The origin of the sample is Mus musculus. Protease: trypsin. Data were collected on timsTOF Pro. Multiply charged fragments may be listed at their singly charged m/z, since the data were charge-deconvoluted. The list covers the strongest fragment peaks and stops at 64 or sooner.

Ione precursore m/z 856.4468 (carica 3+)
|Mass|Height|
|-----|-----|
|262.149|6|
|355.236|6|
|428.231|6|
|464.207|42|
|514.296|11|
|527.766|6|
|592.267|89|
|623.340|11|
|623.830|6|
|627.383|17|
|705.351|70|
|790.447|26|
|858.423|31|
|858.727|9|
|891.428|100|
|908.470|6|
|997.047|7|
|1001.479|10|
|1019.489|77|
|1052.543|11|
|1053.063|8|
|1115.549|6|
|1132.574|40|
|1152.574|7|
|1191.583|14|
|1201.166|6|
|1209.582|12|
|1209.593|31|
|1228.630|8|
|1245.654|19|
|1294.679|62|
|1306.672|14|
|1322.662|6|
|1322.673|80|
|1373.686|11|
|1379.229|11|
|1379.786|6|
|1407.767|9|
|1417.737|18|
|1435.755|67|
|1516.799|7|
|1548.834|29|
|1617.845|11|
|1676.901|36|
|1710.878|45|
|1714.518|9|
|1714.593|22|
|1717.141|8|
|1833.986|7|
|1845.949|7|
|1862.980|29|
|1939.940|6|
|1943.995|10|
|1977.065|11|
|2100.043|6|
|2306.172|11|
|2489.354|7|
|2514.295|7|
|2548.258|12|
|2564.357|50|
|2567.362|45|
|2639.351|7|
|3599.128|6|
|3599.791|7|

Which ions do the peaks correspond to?
y2 at 262.149; y4 at 464.207; y5 at 592.267; y6 at 705.351; y7 at 891.428; y8 at 1019.489; y9 at 1132.574; y10 at 1245.654; y10++ at 623.340; y13 at 1516.799; y14 at 1617.845; b5 at 514.296; b6 at 627.383; b7 at 790.447; b10 at 1152.574; b11 at 1209.593; b12 at 1322.673; b13 at 1435.755; b14 at 1548.834; b15 at 1676.901; b16 at 1862.980; b20 at 2306.172; y8-H2O at 1001.479; y9-NH3 at 1115.549; y10-NH3 at 1228.630; b11-H2O at 1191.583; b13-H2O at 1417.737; b16-NH3 at 1845.949; a12 at 1294.679; a13 at 1407.767; int ILQ at 355.236; int LQW at 428.231

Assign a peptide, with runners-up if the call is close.
KQGSILYC(+57.02)TTGIILQWLQSDSR
Probability correct: 0.99